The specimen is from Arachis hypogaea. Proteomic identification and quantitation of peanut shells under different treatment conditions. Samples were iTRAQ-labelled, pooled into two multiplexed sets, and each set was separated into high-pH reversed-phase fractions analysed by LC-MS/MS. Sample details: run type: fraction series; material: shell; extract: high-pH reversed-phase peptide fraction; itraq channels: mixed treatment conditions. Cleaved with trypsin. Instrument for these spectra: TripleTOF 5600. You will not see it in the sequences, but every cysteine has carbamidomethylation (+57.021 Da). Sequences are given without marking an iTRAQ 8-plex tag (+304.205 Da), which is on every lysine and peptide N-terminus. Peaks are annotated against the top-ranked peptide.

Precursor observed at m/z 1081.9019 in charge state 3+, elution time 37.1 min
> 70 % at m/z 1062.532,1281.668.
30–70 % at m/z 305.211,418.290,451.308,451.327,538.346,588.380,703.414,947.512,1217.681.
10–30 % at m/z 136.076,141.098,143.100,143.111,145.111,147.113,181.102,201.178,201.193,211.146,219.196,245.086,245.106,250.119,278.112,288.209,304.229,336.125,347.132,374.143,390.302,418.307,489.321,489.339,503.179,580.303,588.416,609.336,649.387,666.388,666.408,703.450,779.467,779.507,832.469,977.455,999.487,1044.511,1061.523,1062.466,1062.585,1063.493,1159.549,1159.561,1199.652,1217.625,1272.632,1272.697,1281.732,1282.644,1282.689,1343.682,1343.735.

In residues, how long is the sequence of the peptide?
The peptide has 24 residues.

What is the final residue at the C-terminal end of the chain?
K = lysine.

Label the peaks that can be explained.
136.076 immonium Y, 305.211 cleaved tag, 390.302 a1+, 418.290 b1+, 451.327 y1+, 489.339 b2+, 503.179 int PM[Oxidation]EE, 538.346 y2+, 649.387 y3-NH3+, 666.408 y3+, 779.507 y4+, 832.469 b5+, 947.512 b6+, 1044.511 b7-H2O+, 1062.532 b7+, 1159.561 b8+, 1281.668 y8+, 1343.682 b10+

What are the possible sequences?
LAVDEDDPLAGNYGDIPM[Oxidation]EELQSK - 99%

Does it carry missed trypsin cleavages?
No, none.

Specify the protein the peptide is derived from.
aspartate--tRNA ligase (Ahy_A06g030553, A0A445CWQ9), residues 53 to 76; the same sequence is also encoded elsewhere (other genes: 1).